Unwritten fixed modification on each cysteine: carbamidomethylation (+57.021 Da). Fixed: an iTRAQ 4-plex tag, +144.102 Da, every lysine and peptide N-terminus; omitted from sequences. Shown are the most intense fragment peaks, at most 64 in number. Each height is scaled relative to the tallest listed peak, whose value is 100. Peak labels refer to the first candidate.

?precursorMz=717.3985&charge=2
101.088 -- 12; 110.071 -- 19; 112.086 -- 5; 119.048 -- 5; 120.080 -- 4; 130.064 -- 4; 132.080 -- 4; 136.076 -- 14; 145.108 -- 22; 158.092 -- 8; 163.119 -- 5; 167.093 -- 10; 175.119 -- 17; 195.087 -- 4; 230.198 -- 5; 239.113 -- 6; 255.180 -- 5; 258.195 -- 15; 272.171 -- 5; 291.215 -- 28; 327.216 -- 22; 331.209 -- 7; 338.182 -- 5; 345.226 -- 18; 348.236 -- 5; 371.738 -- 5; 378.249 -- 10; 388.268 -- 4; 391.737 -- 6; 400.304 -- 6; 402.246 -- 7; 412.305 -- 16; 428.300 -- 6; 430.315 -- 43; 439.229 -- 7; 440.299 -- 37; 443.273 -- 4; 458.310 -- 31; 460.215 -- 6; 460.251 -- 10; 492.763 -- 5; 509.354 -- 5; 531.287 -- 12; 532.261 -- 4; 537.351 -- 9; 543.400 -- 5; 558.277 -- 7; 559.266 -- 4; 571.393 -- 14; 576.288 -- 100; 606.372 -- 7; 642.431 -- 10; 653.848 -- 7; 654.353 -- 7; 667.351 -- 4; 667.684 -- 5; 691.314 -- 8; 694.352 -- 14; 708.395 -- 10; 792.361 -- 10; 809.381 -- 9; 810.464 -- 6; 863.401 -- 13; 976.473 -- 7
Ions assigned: y1 at 175.12, y2 at 338.18, y3 at 439.23, y4 at 576.29, y5 at 691.31, y6 at 792.36, y7 at 863.40, y8 at 976.47, b1 at 258.20, b2 at 345.23, b3 at 458.31, b4 at 571.39, b5 at 642.43, y1-NH3 at 158.09, y4-H2O at 558.28, y4-NH3 at 559.27, b2-H2O at 327.22, b3-H2O at 440.30, a1 at 230.20, a3 at 430.32, a4 at 543.40, p-H2O++ at 708.40, int HT at 239.11, Imm-H at 110.07, Imm-R-NH3 at 112.09, Imm-Y at 136.08, tag ion at 145.11
Best candidate: LSIIATDHTYR (prob. 99%)
Theoretical neutral mass: 1432.7796 Da; Error: +2.0 ppm; Matched intensity: 63%; Backbone bonds with an ion: 10 of 10; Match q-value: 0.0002; Protein: Collagen alpha-1(VI) chain (COL6A1, P12109); Location: 200-210; Species: Homo sapiens; Stretches of unproven order: none

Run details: This sample is of Homo sapiens origin. Recorded for this sample: material: brain vessel tissue; groups in itraq mix: control and three intracranial aneurysm subgroups (pooled). Digestion was done with trypsin. Note that the data were acquired on LTQ Orbitrap with HCD fragmentation.